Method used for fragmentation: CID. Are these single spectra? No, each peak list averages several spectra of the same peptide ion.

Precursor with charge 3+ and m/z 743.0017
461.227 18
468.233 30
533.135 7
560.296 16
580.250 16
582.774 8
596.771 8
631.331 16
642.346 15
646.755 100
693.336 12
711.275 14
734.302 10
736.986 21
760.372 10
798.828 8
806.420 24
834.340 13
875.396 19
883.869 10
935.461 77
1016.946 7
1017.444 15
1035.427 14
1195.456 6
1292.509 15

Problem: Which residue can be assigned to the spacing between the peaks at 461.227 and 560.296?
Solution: The gap amounts to 99.069; the matching residue is valine (V) at residue mass 99.068.

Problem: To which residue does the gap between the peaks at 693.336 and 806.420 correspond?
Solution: The observed gap, 113.084, agrees with the residue mass of leucine or isoleucine (L/I), 113.084.

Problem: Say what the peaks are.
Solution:
646.755	y11 2+
935.461	b8
468.233	b8 2+
806.420	b7
736.986	precursor-H2O 3+
875.396	y8
461.227	y4
560.296	y5
580.250	b5
631.331	y6
1292.509	y11
1017.444	y17 2+ M+1
1035.427	y9
711.275	y12 2+
834.340	b14 2+
693.336	b6
760.372	y7
883.869	b15 2+
734.302	b12 2+
596.771	b10 2+
798.828	b13 2+
533.135	internal PC[+57.0215]C[+57.0215]D
1016.946	y17 2+
1195.456	y10

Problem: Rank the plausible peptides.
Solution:
#1 GHTFHLLEPC[+57.0215]C[+57.0215]DEAVAQDK | near certain

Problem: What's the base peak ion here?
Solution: m/z: 646.755 | Ion: y11 2+ | Description: the last 11 residues (PCCDEAVAQDK), charge 2+

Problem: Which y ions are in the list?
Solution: y4, y5, y6, y7, y8, y9, y10, y11, y12 and y17.

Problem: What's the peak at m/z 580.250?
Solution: Identity of m/z 580.250: b5 - the first 5 residues (GHTFH), charge 1+.